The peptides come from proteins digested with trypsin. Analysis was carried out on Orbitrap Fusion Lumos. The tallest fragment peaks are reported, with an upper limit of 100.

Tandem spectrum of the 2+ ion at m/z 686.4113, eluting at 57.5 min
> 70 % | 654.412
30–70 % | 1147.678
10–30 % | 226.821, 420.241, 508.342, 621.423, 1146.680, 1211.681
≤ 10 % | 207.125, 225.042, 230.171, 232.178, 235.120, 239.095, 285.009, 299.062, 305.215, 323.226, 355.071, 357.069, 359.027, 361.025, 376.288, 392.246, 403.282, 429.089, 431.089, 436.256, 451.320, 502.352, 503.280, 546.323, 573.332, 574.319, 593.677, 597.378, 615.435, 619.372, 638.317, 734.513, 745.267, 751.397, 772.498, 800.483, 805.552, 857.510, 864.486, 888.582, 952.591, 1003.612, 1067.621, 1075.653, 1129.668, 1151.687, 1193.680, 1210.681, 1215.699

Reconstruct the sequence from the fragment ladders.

The 2+ precursor at m/z 686.4113 corresponds to a neutral mass of 1370.808 Da.

From a start of water plus a proton (19.018), the y ions read from the C-terminal end:
y1 451.320: +432.302 = K(+304.21)
y2 508.342: +57.022 = G
y3 621.423: +113.081 = L/I
y4 734.513: +113.090 = L/I
y5 805.552: +71.039 = A
y6 952.591: +147.039 = M(+15.99)
Gap between the last y ion and the whole peptide (MH+): 419.22 = D with the terminal +304.21

Start at 1.007 (a proton) and follow the b series from the N-terminus:
b1 420.241: +419.234 = D with the terminal +304.21
b3 638.317: +218.076 = a mass that would fit A + M(+15.99), or M + S
b4 751.397: +113.080 = L/I
b5 864.486: +113.089 = L/I
End of the b ladder to MH+ - H2O: 489.32 = a mass that would fit G + K(+304.21)

Result: (+304.21)-DM(+15.99)ALLGK(+304.21), 1370.809 Da (calculated). Telling L from I takes more than these masses.

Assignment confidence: 0.99
Assigned peaks:
ion	m/z
y_1 +K(+304.21)	451.320
y_2 +G	508.342
y_3 +L	621.423
y_4 +L	734.513
y_5 +A	805.552
y_5++	403.282
y_6 +M(+15.99)	952.591
b_1 +(+304.21)-D	420.241
b_3 +M(+15.99)A	638.317
b_4 +L	751.397
b_5 +L	864.486
y_6-CH4SO	888.582
b_2-CH4SO	503.280
b_3-CH4SO	574.319
b_5-CH4SO	800.483
b_6-CH4SO	857.510
a_1	392.246
parent-CH4SO++	654.412
tag ion	305.215